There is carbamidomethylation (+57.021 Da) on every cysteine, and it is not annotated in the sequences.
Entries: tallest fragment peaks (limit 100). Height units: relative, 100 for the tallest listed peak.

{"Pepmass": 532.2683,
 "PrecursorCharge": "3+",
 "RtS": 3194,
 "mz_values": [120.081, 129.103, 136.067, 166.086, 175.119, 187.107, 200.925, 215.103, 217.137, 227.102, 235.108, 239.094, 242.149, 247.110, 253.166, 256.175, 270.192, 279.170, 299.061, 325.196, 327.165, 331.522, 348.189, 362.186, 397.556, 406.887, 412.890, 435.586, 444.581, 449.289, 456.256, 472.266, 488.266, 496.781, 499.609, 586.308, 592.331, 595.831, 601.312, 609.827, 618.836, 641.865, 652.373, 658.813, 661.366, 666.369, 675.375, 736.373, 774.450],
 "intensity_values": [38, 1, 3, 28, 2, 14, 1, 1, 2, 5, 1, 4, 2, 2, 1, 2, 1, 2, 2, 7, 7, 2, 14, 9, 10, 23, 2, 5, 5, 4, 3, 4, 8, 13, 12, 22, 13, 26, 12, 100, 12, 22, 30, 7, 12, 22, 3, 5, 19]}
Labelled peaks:
m/z 166.086: y1+ +F
m/z 279.170: y2+ +L
m/z 661.366: y5+ +RPE
m/z 774.450: y6+ +L
m/z 456.256: y7++ +H
m/z 256.175: b2+ +RV
m/z 658.813: b11++
m/z 120.081: b2-NH3++
m/z 325.196: b3-H3PO4+
m/z 472.266: b4-H3PO4+
m/z 586.308: b6-H3PO4+
m/z 362.186: b7-H3PO4++
m/z 496.781: b9-H3PO4++
m/z 609.827: b11-H3PO4++
m/z 666.369: b12-H3PO4++
m/z 499.609: p-H3PO4+++
m/z 227.102: int PE
m/z 270.192: int LR
First choice: RVS(ph)FGGHLRPELF
How sure: confident
Modifications: phosphorylation on S3
Chemical formula: C70H108N21O20P
Calculated mass: 1593.7817 Da
Precursor mass error: +0.9 ppm
Protein match: Proliferation marker protein Ki-67 (MKI67, P46013)
Residues: 505-517
Taxon: Homo sapiens
Specificity: one end was not made by the enzyme
Residues whose order the peaks leave open: R1-V2, S3-G6, R9-E11

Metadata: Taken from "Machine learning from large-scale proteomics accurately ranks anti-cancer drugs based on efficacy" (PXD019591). The analysed material came from Homo sapiens. Recorded for this sample: material: cancer cell line. Proteins were digested with trypsin. The mass spectrometer used for acquisition was Q Exactive Plus.